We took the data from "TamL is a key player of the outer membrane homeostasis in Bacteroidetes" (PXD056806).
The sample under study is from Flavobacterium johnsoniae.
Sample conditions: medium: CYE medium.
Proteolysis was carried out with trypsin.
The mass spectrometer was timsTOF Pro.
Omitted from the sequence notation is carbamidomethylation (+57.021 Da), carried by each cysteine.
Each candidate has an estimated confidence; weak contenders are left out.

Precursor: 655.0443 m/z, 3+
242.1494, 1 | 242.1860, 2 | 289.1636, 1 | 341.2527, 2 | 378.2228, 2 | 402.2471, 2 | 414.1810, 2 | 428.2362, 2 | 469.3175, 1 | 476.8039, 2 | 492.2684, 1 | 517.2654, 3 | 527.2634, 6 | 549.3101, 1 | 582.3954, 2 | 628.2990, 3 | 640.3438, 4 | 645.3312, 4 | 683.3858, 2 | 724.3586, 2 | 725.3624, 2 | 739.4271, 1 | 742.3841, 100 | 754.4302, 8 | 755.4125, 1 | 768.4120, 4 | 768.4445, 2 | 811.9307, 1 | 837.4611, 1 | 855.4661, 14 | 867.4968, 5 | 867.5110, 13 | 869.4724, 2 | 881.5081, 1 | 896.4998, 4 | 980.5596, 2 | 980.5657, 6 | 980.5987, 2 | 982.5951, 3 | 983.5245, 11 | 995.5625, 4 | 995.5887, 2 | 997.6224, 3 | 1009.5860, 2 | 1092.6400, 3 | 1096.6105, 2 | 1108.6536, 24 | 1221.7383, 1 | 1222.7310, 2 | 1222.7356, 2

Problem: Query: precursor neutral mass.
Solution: The neutral mass is 1962.111 Da, from (m/z − 1.00728) × 3.

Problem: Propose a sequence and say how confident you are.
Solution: VLKPGGMAILQIPQDLNR
Est. probability: 99%

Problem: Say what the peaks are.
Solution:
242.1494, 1 int LQ | 242.1860, 2 int LK | 289.1636, 1 y2 | 341.2527, 2 b3 | 378.2228, 2 ? | 402.2471, 2 y3 | 414.1810, 2 int PGGMA | 428.2362, 2 y7(2+) | 469.3175, 1 ? | 476.8039, 2 ? | 492.2684, 1 y8(2+) | 517.2654, 3 y4 | 527.2634, 6 int PGGMAI | 549.3101, 1 ? | 582.3954, 2 ? | 628.2990, 3 y5-NH3 | 640.3438, 4 ? | 645.3312, 4 y5 | 683.3858, 2 b7 | 724.3586, 2 ? | 725.3624, 2 y6-NH3 | 739.4271, 1 ? | 742.3841, 100 y6 | 754.4302, 8 b8 | 755.4125, 1 ? | 768.4120, 4 ? | 768.4445, 2 ? | 811.9307, 1 y15(2+) | 837.4611, 1 y7-H2O | 855.4661, 14 y7 | 867.4968, 5 ? | 867.5110, 13 b9 | 869.4724, 2 ? | 881.5081, 1 ? | 896.4998, 4 ? | 980.5596, 2 ? | 980.5657, 6 ? | 980.5987, 2 b10 | 982.5951, 3 ? | 983.5245, 11 y8 | 995.5625, 4 ? | 995.5887, 2 ? | 997.6224, 3 ? | 1009.5860, 2 ? | 1092.6400, 3 ? | 1096.6105, 2 y9 | 1108.6536, 24 b11 | 1221.7383, 1 b12 | 1222.7310, 2 b12 iso1 | 1222.7356, 2 ?

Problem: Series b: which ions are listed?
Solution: b3, b7, b8, b9, b10, b11 and b12.

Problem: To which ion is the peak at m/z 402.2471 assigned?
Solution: m/z 402.2471 is assigned as y3, that is, the last 3 residues (LNR), charge 1+.

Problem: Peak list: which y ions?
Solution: y2, y3, y4, y5, y6, y7, y8, y9 and y15.

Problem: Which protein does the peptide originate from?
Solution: Methyltransferase domain-containing protein (SAMN05444388_101144, A0A1M6RNV2), residues 164 to 181; it is shared, with other genes numbering 1.